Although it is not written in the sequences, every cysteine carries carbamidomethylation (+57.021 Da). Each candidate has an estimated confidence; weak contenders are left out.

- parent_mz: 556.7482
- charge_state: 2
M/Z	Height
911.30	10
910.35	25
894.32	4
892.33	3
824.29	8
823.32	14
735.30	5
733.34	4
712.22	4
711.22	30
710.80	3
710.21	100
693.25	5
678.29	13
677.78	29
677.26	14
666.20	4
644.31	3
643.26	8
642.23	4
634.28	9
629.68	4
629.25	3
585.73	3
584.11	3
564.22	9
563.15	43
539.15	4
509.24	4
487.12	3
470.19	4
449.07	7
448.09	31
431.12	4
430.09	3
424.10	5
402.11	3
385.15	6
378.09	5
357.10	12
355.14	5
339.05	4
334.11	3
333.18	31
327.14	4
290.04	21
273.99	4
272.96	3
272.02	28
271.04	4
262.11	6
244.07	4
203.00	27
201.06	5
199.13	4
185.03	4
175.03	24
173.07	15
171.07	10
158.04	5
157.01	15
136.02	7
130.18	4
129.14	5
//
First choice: SDSLFDDASR, very strong
Monoisotopic mass: 1111.4782 Da | Precursor mass error: +3.3 ppm | Intensity explained: 60% | Cleavages seen: 6 of 9 | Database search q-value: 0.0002 | From protein: Glutamate dehydrogenase (Tery_4311, Q10WR8) | Residues: 2-11 | Precursor neutral mass: 1111.482 Da | Residues the ladder does not order: S1-D2, A8-R10
Ions assigned: y1-H2O = 157.01, y1 or a2 = 175.03, b2-H2O = 185.03, b2 = 203.00, y2-H2O = 244.07, b3-H2O = 272.02, b3 = 290.04, y3 = 333.18, b4-H2O = 385.15, y4-H2O = 430.09, y4-NH3 = 431.12, y4 = 448.09, y4 M+1 = 449.07, y5 = 563.15, y5 M+1 = 564.22, y6-NH3 = 693.25, y6 = 710.21, y7 = 823.32, y7 M+1 = 824.29, y8-H2O = 892.33, y8 = 910.35, y8 M+1 = 911.30

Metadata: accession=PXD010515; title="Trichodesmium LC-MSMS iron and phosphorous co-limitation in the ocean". Species sampled: Trichodesmium erythraeum IMS101. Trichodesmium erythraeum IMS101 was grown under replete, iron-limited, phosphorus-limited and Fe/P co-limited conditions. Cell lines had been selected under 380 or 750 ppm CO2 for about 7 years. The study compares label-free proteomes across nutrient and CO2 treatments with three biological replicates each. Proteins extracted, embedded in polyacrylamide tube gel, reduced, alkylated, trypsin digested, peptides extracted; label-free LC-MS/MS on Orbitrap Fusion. The sample: strain: IMS101. Enzyme used for proteolysis: trypsin. Instrument for these spectra: Orbitrap Fusion. Fragment m/z values are accurate only to about 0.5.